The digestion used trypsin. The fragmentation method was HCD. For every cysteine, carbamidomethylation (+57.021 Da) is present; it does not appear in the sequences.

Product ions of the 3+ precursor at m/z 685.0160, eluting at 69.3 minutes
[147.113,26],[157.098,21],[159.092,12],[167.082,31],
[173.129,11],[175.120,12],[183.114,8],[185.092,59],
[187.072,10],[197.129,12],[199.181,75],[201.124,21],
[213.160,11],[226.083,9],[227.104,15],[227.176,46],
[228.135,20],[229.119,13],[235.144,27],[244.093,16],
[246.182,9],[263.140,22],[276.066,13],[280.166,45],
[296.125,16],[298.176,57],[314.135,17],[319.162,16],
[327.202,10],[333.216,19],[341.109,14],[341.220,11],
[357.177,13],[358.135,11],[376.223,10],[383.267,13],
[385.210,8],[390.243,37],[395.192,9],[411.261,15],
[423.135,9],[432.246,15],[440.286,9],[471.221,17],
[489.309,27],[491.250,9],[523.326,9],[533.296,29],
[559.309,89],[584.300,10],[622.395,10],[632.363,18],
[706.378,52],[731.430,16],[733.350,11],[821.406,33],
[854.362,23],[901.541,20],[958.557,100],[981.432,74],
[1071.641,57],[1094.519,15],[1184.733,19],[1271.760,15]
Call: LIYVLDQNLCDFPESVK
Conf.: 99%
Other contenders: none found
Modifications: only the fixed ones | Elemental formula: C93H145N21O29S | Monoisotopic mass: 2052.0238 Da | Precursor error: +1.2 ppm | Explained intensity: 40%
Labelled peaks:
[147.113,26] (y1),[157.098,21] (unassigned),[159.092,12] (unassigned),[167.082,31] (unassigned),
[173.129,11] (unassigned),[175.120,12] (unassigned),[183.114,8] (unassigned),[185.092,59] (unassigned),
[187.072,10] (unassigned),[197.129,12] (unassigned),[199.181,75] (a2),[201.124,21] (unassigned),
[213.160,11] (unassigned),[226.083,9] (unassigned),[227.104,15] (unassigned),[227.176,46] (b2),
[228.135,20] (unassigned),[229.119,13] (unassigned),[235.144,27] (unassigned),[244.093,16] (unassigned),
[246.182,9] (y2),[263.140,22] (unassigned),[276.066,13] (unassigned),[280.166,45] (unassigned),
[296.125,16] (PES-H2O internal),[298.176,57] (unassigned),[314.135,17] (PES internal),[319.162,16] (unassigned),
[327.202,10] (unassigned),[333.216,19] (y3),[341.109,14] (unassigned),[341.220,11] (unassigned),
[357.177,13] (LDQ internal),[358.135,11] (DQN internal),[376.223,10] (IYV internal),[383.267,13] (unassigned),
[385.210,8] (unassigned),[390.243,37] (b3),[395.192,9] (unassigned),[411.261,15] (unassigned),
[423.135,9] (CDF internal),[432.246,15] (unassigned),[440.286,9] (unassigned),[471.221,17] (LDQN internal),
[489.309,27] (b4),[491.250,9] (YVLD internal),[523.326,9] (unassigned),[533.296,29] (unassigned),
[559.309,89] (y5),[584.300,10] (unassigned),[622.395,10] (unassigned),[632.363,18] (unassigned),
[706.378,52] (y6),[731.430,16] (unassigned),[733.350,11] (unassigned),[821.406,33] (y7),
[854.362,23] (unassigned),[901.541,20] (unassigned),[958.557,100] (unassigned),[981.432,74] (y8),
[1071.641,57] (unassigned),[1094.519,15] (y9),[1184.733,19] (unassigned),[1271.760,15] (unassigned)